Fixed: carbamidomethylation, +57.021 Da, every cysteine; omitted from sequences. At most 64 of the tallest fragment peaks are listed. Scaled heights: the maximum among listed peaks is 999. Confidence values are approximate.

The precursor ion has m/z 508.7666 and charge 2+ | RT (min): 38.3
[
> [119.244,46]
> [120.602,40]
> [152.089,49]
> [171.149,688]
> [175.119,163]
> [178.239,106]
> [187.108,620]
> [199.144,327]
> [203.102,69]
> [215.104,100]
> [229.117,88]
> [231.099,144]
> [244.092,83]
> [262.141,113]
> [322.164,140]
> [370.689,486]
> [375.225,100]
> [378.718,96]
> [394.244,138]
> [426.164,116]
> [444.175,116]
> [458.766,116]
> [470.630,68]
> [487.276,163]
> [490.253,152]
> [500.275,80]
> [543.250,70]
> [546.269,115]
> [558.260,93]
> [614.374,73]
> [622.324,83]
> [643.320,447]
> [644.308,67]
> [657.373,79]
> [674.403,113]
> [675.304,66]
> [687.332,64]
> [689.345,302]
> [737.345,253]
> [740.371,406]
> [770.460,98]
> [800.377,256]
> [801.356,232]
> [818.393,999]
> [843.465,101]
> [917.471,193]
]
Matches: {"VVEAQDIDK": "99%"}
Modifications: none | Molecular formula: C43H73N11O17 | Theoretical neutral mass: 1015.5186 Da | Matched intensity: 36% | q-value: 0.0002 | From protein: TOG domain-containing protein (gcn-1, B3CJ34) | Protein's organism: Caenorhabditis elegans | Observed mass: 1015.519 Da | Order not shown by the fragments: A4-Q5, D8-K9
Peaks accounted for:
m/z 818.393: y7
m/z 171.149: a2
m/z 199.144: b2
m/z 689.345: y6
m/z 800.377: y7-18
m/z 490.253: y4
m/z 444.175: internal EAQD
m/z 262.141: y2
m/z 375.225: y3

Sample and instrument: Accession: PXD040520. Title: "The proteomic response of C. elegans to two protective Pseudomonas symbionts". The sample derives from Caenorhabditis elegans. Sample details: material: whole body; genotype: wild type; treatment: Escherichia coli OP50 (control); time: 12 h post L4 (young adult); medium: peptone-free medium plates. The protein sample was treated with trypsin for digestion. Fragmentation by HCD; spectra measured on Orbitrap Fusion Lumos.